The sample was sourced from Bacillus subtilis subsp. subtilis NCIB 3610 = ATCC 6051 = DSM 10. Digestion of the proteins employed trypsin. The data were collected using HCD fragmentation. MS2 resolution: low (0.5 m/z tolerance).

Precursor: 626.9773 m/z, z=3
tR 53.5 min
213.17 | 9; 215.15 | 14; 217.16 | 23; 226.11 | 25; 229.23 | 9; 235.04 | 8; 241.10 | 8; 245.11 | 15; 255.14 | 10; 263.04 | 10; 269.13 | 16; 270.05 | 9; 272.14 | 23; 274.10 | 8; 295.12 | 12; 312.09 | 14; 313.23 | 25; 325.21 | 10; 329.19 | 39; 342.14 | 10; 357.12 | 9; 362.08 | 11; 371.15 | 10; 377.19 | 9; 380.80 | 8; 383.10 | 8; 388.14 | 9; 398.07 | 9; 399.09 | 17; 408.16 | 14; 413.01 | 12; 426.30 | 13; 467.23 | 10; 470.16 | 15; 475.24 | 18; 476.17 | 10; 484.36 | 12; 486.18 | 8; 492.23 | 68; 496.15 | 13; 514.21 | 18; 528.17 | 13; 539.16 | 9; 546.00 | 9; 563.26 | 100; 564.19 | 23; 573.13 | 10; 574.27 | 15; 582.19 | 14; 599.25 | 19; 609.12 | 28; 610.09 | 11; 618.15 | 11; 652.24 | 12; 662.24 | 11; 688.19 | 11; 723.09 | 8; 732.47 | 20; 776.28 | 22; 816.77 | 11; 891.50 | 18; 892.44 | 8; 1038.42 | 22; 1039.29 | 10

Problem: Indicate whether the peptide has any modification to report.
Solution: No, nothing to report.

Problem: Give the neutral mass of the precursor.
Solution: 1877.910 Da, i.e. (m/z − 1.00728) × 3.

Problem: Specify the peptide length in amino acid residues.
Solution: Length: 17 residues.

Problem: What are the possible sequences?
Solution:
1. GNPFPQSIFDNVAYGPR, 99%

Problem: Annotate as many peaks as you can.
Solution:
  241.10 a3
  255.14 y2-17
  269.13 b3
  272.14 y2
  312.09 y3-17
  329.19 y3
  475.24 y4-17
  492.23 y4
  496.15 b5-17
  563.26 y5
  564.19 y5 iso1
  662.24 y6
  732.47 y13^2
  776.28 y7 or b14^2
  891.50 y8
  892.44 y8 iso1
  1038.42 y9
  1039.29 y9 iso1